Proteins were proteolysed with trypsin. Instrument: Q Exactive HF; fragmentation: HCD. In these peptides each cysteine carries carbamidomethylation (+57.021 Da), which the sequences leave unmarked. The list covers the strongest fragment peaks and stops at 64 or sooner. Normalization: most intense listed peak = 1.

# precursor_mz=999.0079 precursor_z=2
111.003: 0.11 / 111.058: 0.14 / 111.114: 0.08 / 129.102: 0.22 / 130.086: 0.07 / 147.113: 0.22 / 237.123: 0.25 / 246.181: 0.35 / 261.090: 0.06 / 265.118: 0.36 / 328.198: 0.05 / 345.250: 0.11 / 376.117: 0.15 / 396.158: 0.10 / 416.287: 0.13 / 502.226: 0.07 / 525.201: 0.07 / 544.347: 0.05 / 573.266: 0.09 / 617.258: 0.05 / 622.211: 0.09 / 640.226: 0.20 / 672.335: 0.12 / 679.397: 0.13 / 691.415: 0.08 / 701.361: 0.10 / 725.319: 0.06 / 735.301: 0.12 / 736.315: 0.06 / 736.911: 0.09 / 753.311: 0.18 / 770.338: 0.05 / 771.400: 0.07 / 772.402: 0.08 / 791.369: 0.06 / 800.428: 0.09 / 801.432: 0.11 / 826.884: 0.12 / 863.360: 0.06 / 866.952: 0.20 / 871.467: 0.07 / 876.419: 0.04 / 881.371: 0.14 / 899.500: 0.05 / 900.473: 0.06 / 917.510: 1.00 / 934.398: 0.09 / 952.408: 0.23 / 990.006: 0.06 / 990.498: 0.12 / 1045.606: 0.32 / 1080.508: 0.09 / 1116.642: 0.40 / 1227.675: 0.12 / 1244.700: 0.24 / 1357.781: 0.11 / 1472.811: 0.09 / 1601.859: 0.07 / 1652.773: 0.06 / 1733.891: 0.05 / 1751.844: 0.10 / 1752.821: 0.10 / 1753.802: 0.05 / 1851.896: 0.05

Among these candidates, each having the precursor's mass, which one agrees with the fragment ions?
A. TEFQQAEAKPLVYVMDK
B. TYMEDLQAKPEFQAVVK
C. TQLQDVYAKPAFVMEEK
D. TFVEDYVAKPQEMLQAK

Candidate B. How many b and y ions does each candidate match? 1 for A, 30 for B, 1 for C and 1 for D.

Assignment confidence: 99%
Peak labels: 129.102 y1-H2O, 130.086 y1-NH3, 147.113 y1, 237.123 a2, 246.181 y2, 261.090 internal ME, 265.118 b2, 328.198 internal QAK, 345.250 y3, 376.117 internal MED, 396.158 b3, 416.287 y4, 502.226 internal PEFQ, 525.201 b4, 544.347 y5, 573.266 internal PEFQA, 640.226 b5, 672.335 internal PEFQAV, 679.397 y12²⁺, 691.415 y6, 725.319 a6, 735.301 b6-H2O, 736.911 y13²⁺, 753.311 b6, 791.369 b13²⁺, 801.432 y14²⁺, 826.884 b14²⁺, 863.360 b7-H2O, 866.952 y15²⁺, 876.419 b15²⁺, 881.371 b7, 899.500 y8-H2O, 917.510 y8, 934.398 b8-H2O, 952.408 b8, 990.006 prec-H2O²⁺, 990.498 prec-NH3²⁺, 1045.606 y9, 1080.508 b9, 1116.642 y10, 1227.675 y11-NH3, 1244.700 y11, 1357.781 y12, 1472.811 y13, 1601.859 y14, 1652.773 b14, 1751.844 b15